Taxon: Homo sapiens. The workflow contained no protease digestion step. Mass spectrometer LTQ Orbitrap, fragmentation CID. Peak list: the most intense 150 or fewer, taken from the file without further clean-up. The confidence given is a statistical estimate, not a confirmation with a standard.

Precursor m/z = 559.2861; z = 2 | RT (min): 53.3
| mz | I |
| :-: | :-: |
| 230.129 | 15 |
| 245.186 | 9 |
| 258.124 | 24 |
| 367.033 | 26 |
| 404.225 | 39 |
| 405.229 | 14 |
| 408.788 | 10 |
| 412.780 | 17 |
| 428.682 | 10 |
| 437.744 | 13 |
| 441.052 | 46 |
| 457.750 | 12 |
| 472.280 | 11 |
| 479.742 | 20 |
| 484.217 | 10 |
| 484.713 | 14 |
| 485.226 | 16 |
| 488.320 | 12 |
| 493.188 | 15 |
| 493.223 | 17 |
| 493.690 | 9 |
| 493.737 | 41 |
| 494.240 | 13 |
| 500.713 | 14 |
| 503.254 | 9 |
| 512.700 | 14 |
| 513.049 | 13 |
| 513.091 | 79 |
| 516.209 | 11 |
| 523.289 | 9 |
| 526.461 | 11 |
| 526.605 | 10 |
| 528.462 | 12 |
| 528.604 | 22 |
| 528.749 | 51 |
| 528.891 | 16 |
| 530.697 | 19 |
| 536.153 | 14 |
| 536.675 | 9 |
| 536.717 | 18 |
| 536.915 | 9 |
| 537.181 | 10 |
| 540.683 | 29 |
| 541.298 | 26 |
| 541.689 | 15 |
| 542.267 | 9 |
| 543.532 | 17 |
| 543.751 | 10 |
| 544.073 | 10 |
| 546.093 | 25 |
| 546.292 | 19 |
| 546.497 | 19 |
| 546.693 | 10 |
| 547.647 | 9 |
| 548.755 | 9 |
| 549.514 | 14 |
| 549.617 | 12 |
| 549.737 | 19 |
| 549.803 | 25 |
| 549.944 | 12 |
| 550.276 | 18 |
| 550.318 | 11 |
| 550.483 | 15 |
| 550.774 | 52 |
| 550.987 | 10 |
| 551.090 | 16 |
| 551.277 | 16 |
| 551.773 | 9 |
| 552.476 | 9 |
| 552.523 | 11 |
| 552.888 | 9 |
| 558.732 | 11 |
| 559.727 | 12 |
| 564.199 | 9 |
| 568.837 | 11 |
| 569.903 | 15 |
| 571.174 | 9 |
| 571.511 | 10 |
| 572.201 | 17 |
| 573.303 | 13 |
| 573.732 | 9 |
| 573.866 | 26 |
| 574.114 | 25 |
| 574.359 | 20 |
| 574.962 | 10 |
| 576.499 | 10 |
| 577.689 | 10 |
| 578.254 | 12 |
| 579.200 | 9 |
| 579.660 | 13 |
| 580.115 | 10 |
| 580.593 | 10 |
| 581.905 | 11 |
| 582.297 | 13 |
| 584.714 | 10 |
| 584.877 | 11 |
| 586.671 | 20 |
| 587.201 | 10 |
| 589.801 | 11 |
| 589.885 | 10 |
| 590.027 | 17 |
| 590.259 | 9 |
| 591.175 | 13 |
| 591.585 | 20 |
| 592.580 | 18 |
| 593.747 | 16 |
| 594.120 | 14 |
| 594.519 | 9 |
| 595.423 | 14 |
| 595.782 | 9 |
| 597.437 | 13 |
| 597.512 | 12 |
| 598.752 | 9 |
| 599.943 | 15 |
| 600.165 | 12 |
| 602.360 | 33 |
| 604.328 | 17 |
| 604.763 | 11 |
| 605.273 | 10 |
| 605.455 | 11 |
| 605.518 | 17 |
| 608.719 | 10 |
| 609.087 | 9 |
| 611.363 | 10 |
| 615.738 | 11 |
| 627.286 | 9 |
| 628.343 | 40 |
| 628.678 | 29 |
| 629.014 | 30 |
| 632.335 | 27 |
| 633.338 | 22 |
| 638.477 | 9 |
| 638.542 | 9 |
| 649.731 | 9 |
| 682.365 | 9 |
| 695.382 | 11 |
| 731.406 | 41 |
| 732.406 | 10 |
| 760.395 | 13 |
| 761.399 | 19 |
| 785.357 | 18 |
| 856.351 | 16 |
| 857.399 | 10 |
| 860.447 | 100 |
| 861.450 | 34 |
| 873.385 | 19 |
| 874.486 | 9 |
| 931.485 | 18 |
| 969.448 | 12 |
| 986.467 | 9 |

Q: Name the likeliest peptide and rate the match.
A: WAEENSRLL, probability 0.99

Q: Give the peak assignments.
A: y7 at 860.45, prec-NH3^2 at 550.77, y6 at 731.41, b8^2 at 493.74, y7 isotope at 861.45, y5 at 602.36, b2 at 258.12, b7 at 873.39, prec-H2O^2 at 550.28, y8 at 931.49, b8-NH3^2 at 485.23, prec-NH3^2 isotope at 551.28, b7-NH3 at 856.35, a2 at 230.13, b8^2 isotope at 494.24, b8-NH3 at 969.45, y4 at 488.32, b4 at 516.21, b7-NH3^2 at 428.68, y6 isotope at 732.41, b8 at 986.47, y2 at 245.19

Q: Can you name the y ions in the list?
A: y2, y4, y5, y6, y7 and y8.

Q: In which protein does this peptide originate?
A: Glutamate carboxypeptidase 2 (FOLH1, Q04609), residues 434 to 442.

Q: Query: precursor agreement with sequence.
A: The calculated m/z comes out at 559.2855, for an error of +1.1 ppm.